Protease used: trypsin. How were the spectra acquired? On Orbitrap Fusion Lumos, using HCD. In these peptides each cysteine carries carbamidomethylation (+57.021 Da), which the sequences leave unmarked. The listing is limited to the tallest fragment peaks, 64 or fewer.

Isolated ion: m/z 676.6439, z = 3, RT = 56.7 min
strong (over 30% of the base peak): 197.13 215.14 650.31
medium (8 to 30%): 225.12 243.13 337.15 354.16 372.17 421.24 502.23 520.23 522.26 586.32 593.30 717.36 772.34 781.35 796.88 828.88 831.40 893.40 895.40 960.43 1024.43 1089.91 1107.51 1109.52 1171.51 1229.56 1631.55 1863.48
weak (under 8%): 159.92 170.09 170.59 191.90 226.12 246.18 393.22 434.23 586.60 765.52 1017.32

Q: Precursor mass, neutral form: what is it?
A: 2026.910 Da; that is (m/z − 1.00728) times 3.

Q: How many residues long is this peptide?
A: 17 residues long.

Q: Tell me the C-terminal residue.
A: K, that is, lysine.

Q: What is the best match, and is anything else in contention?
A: EIELEDKFENMGAQ(deam)M(ox)VK
Certainty: 99%
Runners-up: none found

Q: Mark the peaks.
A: 215.14 [a2] | 650.31 [y6] | 243.13 [b2] | 354.16 [b3-H2O] | 586.32 [y6-CH4SO] | 1171.51 [y10] | 225.12 [b2-H2O] | 893.40 [y15++] | 1024.43 [y9] | 895.40 [y8] | 831.40 [y8-CH4SO] | 1229.56 [b10-H2O] | 796.88 [y14-CH4SO++] | 772.34 [y13++] | 522.26 [y4] | 828.88 [y14++] | 717.36 [y7-CH4SO] | 781.35 [y7] | 372.17 [b3] | 1107.51 [y10-CH4SO] | 593.30 [y5] | 520.23 [internal EDKF] | 246.18 [y2] | 393.22 [y3]

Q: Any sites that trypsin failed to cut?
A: Yes: after K7 (1 in all).

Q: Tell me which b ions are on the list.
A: b2 and b3.